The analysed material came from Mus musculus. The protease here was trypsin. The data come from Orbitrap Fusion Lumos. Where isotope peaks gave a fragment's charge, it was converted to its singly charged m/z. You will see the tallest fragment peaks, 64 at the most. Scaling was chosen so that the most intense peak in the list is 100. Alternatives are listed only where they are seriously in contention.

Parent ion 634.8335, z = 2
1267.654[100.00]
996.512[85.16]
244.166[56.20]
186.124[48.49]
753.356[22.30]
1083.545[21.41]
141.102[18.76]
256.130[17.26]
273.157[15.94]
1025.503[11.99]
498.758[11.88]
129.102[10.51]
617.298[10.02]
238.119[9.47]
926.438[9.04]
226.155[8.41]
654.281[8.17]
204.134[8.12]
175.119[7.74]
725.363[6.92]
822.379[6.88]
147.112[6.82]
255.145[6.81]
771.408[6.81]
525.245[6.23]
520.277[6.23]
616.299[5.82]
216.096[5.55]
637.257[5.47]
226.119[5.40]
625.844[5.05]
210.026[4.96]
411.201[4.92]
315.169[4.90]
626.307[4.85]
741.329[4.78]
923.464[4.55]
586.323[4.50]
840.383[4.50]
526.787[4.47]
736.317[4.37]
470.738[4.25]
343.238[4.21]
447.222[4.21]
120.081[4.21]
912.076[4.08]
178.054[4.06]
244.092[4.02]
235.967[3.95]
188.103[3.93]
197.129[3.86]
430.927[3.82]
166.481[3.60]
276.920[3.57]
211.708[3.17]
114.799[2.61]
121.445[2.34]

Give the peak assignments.
* 147.112 = y1+
* 244.166 = y2+
* 343.238 = y3+
* 586.323 = y5+
* 771.408 = y7+
* 996.512 = y9+
* 498.758 = y9++
* 1083.545 = y10+
* 186.124 = b1+
* 273.157 = b2+
* 926.438 = b8+
* 1025.503 = b9+
* 129.102 = y1-H2O+
* 226.155 = y2-H2O+
* 255.145 = b2-H2O+
* 256.130 = b2-NH3+
* 197.129 = int. VP
* 216.096 = int. NE-CO
* 226.119 = int. PQ
* 244.092 = int. NE
* 411.201 = int. PQGQ
* 525.245 = int. PQGQN
* 654.281 = int. PQGQNE

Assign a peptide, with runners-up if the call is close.
[Carbamidomethyl]-KSPQGQNEVPK, highly likely

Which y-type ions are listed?
y1, y2, y3, y5, y7, y9 and y10.

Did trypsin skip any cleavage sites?
1 missed, following K1.